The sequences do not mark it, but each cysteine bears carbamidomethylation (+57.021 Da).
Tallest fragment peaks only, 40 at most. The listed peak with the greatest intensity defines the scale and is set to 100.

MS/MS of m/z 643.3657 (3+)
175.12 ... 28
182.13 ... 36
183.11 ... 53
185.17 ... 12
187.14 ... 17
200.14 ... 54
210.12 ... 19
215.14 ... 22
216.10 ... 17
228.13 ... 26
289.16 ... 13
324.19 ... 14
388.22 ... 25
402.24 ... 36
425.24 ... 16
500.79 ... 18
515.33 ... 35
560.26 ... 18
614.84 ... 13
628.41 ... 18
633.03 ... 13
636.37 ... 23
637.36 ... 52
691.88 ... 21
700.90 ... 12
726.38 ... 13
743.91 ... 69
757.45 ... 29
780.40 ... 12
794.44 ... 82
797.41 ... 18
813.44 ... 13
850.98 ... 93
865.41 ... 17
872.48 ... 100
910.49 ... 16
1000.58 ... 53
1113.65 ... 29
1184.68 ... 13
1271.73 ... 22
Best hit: QVLTSQSALKDELLINR 99%
Mods: none; Elemental formula: C83H146N24O28; Monoisotopic mass: 1927.0738 Da; Precursor error: +0.7 ppm; Cleavages seen: 14 of 16; Source protein: Nitric-oxide reductase (BATR1942_08365, A0ABM5LXN6); Residues: 211-227; Taxon: Bacillus atrophaeus; Neutral mass: 1927.075 Da
Assigned peaks: 175.12 y1, 289.16 y2, 402.24 y3, 515.33 y4, 628.41 y5, 757.45 y6, 872.48 y7, 1000.58 y8, 500.79 y8++, 1113.65 y9, 1184.68 y10, 1271.73 y11, 636.37 y11++, 743.91 y13++, 794.44 y14++, 850.98 y15++, 228.13 b2, 691.88 y12-NH3++, 210.12 b2-H2O, 324.19 b3-NH3, 425.24 b4-NH3, 726.38 b7-H2O, 797.41 b8-H2O, 910.49 b9-H2O, 200.14 a2, 637.36 prec-H2O+++, 187.14 int(LT-CO), 215.14 int(LT), 216.10 int(SQ)

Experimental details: organism=Bacillus atrophaeus ATCC 9372. The sample: strain: ATCC 9372; material: spores; extract: SDS-PAGE single band, trypsin digest. The protein sample was treated with trypsin for digestion. The measurements were made on Q Exactive HF.